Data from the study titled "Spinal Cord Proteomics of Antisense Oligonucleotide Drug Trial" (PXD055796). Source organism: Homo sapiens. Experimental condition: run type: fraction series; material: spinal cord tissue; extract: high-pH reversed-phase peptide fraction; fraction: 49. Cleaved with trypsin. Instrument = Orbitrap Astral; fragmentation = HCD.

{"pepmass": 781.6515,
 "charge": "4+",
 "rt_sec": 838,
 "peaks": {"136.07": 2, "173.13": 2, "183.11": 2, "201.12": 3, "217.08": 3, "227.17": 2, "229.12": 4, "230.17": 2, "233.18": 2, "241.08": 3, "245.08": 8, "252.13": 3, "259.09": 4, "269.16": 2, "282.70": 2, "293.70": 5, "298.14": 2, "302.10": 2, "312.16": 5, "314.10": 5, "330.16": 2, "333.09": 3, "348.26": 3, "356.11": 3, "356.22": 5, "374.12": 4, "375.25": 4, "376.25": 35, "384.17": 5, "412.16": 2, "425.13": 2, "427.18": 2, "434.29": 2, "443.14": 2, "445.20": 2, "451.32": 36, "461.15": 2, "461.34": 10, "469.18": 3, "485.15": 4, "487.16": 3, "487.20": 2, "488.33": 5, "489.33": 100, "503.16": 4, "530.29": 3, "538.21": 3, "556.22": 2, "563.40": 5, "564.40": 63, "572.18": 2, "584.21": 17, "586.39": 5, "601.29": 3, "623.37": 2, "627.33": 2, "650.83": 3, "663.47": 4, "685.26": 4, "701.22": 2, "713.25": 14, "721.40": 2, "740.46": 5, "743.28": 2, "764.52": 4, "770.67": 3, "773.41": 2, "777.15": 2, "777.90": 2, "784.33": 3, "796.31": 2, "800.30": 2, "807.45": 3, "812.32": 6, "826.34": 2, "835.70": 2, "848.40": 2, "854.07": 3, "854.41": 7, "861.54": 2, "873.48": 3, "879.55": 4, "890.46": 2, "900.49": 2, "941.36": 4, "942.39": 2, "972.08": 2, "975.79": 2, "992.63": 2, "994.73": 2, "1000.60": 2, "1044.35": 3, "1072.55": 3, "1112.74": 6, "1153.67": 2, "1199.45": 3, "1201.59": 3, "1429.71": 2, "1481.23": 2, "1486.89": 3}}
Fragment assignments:
451.32,y_1 +K[TMTpro]
564.40,y_2 +I
282.70,y_2^2
663.47,y_3 +V
764.52,y_4 +T
879.55,y_5 +D
992.63,y_6 +L
376.25,b_1 +[TMTpro]-A
489.33,b_2 +I
586.39,b_3 +P
740.46,b_5 +PG
900.49,b_6 +C[Carbamidomethyl]
1072.55,b_8 +GD
1201.59,b_9 +E
1429.71,b_11 +VE
434.29,y_1-NH3
861.54,y_5-H2O
348.26,a_1
461.34,a_2
777.15,precursor-H2O^4
173.13,internal SI-CO
183.11,internal SI-H2O
201.12,internal SI
217.08,internal ES
227.17,internal IL
229.12,internal EV
241.08,internal EE-H2O
245.08,internal DE
252.13,internal PPG
259.09,internal EE
302.10,internal GDE
312.16,internal ESI-H2O
330.16,internal ESI
333.09,internal C[Carbamidomethyl]GD
356.11,internal EED-H2O
374.12,internal EED
412.16,internal PPGC[Carbamidomethyl]
461.15,internal EDES
469.18,internal PPGC[Carbamidomethyl]G
487.16,internal PGC[Carbamidomethyl]GD
487.20,internal EVEE
503.16,internal EEED
584.21,internal PPGC[Carbamidomethyl]GD
Leading candidate: [TMTpro]-AIPPGC[Carbamidomethyl]GDEVEEEDESILDTVIK[TMTpro]
Estimated confidence: 0.99
Mods: a TMTpro tag on the N-terminus, carbamidomethylation on C6 and a TMTpro tag on K23
Chemical formula: C122[13C]14H221N27[15N]4O49S
Monoisotopic mass: 3122.5826 Da
Matched intensity: 68%
From protein: Complexin-1 (CPLX1, O14810)
Measured neutral mass: 3122.577 Da
Order not shown by the fragments: P4-G5, G7-D8, V10-E11, E12-I17